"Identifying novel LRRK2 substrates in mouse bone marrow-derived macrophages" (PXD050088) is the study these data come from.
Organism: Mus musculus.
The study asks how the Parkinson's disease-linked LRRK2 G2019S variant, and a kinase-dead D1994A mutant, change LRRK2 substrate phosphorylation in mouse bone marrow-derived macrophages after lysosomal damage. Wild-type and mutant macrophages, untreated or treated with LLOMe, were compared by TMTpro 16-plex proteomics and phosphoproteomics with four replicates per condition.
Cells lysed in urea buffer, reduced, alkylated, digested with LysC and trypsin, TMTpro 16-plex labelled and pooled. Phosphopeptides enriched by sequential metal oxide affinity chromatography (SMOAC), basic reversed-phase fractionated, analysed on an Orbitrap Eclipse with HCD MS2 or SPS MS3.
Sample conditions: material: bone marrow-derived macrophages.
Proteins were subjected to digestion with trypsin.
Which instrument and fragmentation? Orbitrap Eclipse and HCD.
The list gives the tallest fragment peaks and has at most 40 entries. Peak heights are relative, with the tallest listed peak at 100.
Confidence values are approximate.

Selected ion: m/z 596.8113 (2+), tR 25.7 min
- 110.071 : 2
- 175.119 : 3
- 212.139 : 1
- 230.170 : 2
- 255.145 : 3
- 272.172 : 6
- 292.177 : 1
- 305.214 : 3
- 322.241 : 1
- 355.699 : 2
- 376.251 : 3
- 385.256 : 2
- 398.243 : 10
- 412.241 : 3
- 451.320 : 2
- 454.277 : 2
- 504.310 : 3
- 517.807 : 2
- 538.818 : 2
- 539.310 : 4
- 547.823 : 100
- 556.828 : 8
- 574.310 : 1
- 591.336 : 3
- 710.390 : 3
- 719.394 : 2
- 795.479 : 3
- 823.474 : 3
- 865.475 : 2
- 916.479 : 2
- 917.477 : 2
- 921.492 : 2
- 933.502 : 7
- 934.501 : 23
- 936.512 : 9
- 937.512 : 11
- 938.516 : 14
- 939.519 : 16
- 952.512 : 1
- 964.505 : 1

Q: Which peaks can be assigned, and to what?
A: y1 = 175.119, y2 = 272.172, y3 = 385.256, b1 = 376.251, b2 = 504.310, y2-NH3 = 255.145, y4-H3PO4 = 454.277, y5-H3PO4 = 591.336, y6-H3PO4 = 719.394, b4-H3PO4 = 710.390, b4-H3PO4++ = 355.699, b5-H3PO4 = 823.474, b5-H3PO4++ = 412.241, parent-H3PO4++ = 547.823, immonium H = 110.071, whole tag = 305.214

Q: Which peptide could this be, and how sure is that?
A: (+304.21)-AQHS(+79.97)LPR
Conf.: 99%

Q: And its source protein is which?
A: Dual specificity testis-specific protein kinase 1 (Tesk1, O70146), residues 538 to 544.

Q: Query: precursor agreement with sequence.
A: The m/z calculates to 596.8116, so the error is -0.5 ppm.

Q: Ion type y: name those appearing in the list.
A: y1, y2 and y3.

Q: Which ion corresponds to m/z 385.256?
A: The signal at m/z 385.256 is annotated y3: the last 3 residues (LPR), charge 1+.